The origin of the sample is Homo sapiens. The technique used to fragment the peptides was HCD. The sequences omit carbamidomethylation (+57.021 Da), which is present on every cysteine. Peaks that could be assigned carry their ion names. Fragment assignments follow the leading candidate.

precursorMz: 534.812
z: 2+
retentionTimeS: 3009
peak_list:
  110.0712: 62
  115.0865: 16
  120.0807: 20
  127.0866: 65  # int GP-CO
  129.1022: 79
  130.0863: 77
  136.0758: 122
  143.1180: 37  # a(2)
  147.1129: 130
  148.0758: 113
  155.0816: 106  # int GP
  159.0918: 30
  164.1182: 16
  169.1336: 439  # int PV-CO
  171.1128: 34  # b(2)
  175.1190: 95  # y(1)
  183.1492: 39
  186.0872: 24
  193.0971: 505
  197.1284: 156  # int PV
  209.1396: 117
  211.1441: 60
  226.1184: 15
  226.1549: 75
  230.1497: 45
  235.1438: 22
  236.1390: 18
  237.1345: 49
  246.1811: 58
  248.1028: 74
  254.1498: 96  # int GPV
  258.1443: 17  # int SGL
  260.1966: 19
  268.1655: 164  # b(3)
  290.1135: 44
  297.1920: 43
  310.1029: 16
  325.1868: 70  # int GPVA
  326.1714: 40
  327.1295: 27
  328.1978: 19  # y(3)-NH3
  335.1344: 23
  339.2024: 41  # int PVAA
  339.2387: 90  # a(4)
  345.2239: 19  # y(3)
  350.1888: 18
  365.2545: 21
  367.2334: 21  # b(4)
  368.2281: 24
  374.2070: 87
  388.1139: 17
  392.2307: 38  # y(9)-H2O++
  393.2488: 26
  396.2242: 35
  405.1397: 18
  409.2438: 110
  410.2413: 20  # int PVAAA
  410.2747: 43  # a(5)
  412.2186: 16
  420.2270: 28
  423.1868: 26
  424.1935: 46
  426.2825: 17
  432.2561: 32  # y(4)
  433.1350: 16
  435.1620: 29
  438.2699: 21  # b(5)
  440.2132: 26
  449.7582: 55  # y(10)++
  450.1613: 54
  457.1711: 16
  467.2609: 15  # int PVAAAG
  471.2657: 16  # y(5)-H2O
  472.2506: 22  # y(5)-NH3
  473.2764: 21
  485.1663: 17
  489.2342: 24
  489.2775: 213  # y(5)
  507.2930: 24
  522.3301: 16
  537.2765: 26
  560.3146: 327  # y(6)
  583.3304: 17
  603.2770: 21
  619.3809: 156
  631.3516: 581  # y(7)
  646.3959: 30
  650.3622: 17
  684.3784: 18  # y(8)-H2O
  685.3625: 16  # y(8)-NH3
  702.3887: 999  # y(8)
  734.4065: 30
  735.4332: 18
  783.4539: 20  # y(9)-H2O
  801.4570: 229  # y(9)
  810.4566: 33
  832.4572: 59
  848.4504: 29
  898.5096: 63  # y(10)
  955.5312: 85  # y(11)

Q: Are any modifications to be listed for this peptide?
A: Negative.

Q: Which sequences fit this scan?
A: LGPVAAAGSGLR (firm)

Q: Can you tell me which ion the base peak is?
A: At m/z 702.3887: y(8), corresponding to the last 8 residues (AAAGSGLR), charge 1+.